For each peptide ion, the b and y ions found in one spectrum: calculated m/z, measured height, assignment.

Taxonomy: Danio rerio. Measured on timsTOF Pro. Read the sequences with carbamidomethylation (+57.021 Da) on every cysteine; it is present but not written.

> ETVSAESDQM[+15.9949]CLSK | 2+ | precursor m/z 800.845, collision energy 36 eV
231.098	67 "b(2)"
234.145	53 "y(2)"
330.166	51 "b(3)"
347.229	33 "y(3)"
417.198	60 "b(4)"
488.235	13 "b(5)"
507.260	35 "y(4)"
617.278	100 "b(6)"
654.295	47 "y(5)"
704.310	29 "b(7)"
782.354	35 "y(6)"
819.337	23 "b(8)"
897.380	38 "y(7)"
947.395	12 "b(9)"
984.412	44 "y(8)"
1113.455	32 "y(9)"
1184.492	29 "y(10)"
1271.524	13 "y(11)"
1370.593	49 "y(12)"

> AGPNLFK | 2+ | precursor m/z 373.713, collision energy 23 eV
294.181	27 "y(2)"
340.162	30 "b(4)"
407.265	100 "y(3)"
453.246	29 "b(5)"
521.308	56 "y(4)"
600.314	15 "b(6)"
618.361	62 "y(5)"
675.382	87 "y(6)"

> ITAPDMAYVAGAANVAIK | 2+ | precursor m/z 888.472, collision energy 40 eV
215.139	18 "b(2)"
260.197	75 "y(2)"
286.176	48 "b(3)"
331.234	100 "y(3)"
383.229	14 "b(4)"
430.302	23 "y(4)"
498.256	47 "b(5)"
544.345	17 "y(5)"
615.382	32 "y(6)"
629.296	54 "b(6)"
686.420	46 "y(7)"
700.333	35 "b(7)"
743.441	18 "y(8)"
814.478	40 "y(9)"
863.397	29 "b(8)"
913.547	68 "y(10)"
962.465	30 "b(9)"
1033.502	45 "b(10)"
1076.610	10 "y(11)"
1090.524	34 "b(11)"
1147.647	42 "y(12)"
1161.561	23 "b(12)"
1232.598	32 "b(13)"
1278.688	32 "y(13)"
1393.714	6 "y(14)"
1445.709	8 "b(15)"
1490.767	32 "y(15)"
1561.804	14 "y(16)"

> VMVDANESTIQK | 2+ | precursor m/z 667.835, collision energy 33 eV
231.116	35 "b(2)"
275.171	38 "y(2)"
330.185	19 "b(3)"
388.255	29 "y(3)"
445.212	70 "b(4)"
489.303	58 "y(4)"
516.249	60 "b(5)"
576.335	100 "y(5)"
630.292	37 "b(6)"
705.378	27 "y(6)"
759.334	8 "b(7)"
819.421	85 "y(7)"
890.458	61 "y(8)"
947.414	34 "b(9)"
1005.485	89 "y(9)"
1104.553	55 "y(10)"
1188.557	8 "b(11)"
1235.594	7 "y(11)"

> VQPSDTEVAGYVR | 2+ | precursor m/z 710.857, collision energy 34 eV
228.134	46 "b(2)"
274.187	65 "y(2)"
412.219	87 "b(4)"
437.251	80 "y(3)"
494.272	19 "y(4)"
527.246	89 "b(5)"
565.309	100 "y(5)"
628.294	22 "b(6)"
664.378	37 "y(6)"
793.420	41 "y(7)"
856.405	43 "b(8)"
894.468	22 "y(8)"
1009.495	74 "y(9)"
1096.527	46 "y(10)"
1193.580	19 "y(11)"

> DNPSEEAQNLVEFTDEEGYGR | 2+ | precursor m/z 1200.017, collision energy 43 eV
232.140	76 "y(2)"
327.130	34 "b(3)"
395.204	54 "y(3)"
414.162	42 "b(4)"
452.225	88 "y(4)"
543.205	57 "b(5)"
581.268	36 "y(5)"
672.247	100 "b(6)"
710.310	34 "y(6)"
743.284	14 "b(7)"
825.337	46 "y(7)"
871.343	26 "b(8)"
926.385	31 "y(8)"
985.386	59 "b(9)"
1073.453	12 "y(9)"
1098.470	14 "b(10)"
1197.538	14 "b(11)"
1202.496	41 "y(10)"
1301.564	73 "y(11)"
1414.649	89 "y(12)"